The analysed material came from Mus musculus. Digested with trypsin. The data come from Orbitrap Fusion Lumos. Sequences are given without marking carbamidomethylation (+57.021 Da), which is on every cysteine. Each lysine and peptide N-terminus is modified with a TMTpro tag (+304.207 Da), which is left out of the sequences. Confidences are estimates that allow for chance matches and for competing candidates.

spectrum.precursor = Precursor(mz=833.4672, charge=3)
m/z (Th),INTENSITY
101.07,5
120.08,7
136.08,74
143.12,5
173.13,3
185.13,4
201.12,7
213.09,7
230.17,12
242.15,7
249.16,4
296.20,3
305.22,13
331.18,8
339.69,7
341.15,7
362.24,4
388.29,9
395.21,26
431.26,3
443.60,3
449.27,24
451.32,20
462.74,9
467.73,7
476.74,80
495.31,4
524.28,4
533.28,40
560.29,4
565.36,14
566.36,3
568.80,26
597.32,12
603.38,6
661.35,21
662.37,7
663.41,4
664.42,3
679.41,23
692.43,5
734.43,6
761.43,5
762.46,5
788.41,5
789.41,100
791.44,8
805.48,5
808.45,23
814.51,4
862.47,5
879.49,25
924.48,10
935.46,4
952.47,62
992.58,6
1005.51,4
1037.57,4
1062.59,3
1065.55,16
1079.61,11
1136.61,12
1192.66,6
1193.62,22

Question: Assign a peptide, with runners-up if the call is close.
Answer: GSPDQYLAGLLSLAENNK
Confidence in the match: firm, 99%

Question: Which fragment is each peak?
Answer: 789.41 [b5+]; 136.08 [Y immonium]; 952.47 [b6+]; 879.49 [y5+]; 449.27 [b2+]; 679.41 [y3+]; 808.45 [y4+]; 1193.62 [b9+]; 661.35 [b4+]; 451.32 [y1+]; 1065.55 [b7+]; 565.36 [y2+]; 305.22 [tag ion]; 1136.61 [b8+]; 1079.61 [y7+]; 924.48 [a6+]; 791.44 [y4-NH3+]; 213.09 [int PD]; 201.12 [int LS]; 242.15 [int LAG]; 662.37 [y3-NH3+]; 341.15 [int PDQ]; 992.58 [y6+]; 862.47 [y5-NH3+]; 101.07 [Q immonium]; 185.13 [int LA]; 362.24 [b1+]; 173.13 [int LS-CO]; 431.26 [b2-H2O+]; 1062.59 [y7-NH3+]

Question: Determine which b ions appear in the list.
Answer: b1, b2, b4, b5, b6, b7, b8 and b9.

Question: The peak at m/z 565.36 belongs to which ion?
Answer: For m/z 565.36, the assignment is y2+: the last 2 residues (NK), charge 1+.